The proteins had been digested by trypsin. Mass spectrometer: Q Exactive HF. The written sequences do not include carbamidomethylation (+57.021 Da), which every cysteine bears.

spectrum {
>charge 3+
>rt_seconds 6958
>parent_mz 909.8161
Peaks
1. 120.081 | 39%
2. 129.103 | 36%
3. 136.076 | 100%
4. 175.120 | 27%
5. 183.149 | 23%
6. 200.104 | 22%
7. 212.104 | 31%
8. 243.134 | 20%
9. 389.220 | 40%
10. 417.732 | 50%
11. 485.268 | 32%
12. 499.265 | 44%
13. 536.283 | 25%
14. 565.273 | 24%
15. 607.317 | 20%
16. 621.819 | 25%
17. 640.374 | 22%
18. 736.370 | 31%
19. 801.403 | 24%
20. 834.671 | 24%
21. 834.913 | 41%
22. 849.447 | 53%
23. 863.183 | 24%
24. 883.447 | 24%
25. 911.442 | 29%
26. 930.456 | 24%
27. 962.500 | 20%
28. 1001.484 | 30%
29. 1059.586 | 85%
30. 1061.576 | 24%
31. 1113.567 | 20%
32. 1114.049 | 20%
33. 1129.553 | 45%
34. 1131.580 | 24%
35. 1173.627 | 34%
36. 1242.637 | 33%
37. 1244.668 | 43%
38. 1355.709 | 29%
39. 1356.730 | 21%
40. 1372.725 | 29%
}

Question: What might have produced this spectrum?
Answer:
* AKGGSTGELEAQLLQANPILEAFGNAK [99%]

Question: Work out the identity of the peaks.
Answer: y10+ (1059.586); y8+ (849.447); b12+ (1129.553); y12+ (1244.668); y4+ (389.220); b3-H2O++ (120.081); y1-H2O+ (129.103); y11+ (1173.627); b13+ (1242.637); internal NP (212.104); y7+ (736.370); b11+ (1001.484); y13+ (1372.725); b14+ (1355.709); b13++ (621.819); y5+ (536.283); b18++ (883.447); b12++ (565.273); b10+ (930.456); b9+ (801.403); internal AQ (200.104); internal EL (243.134); y6+ (607.317)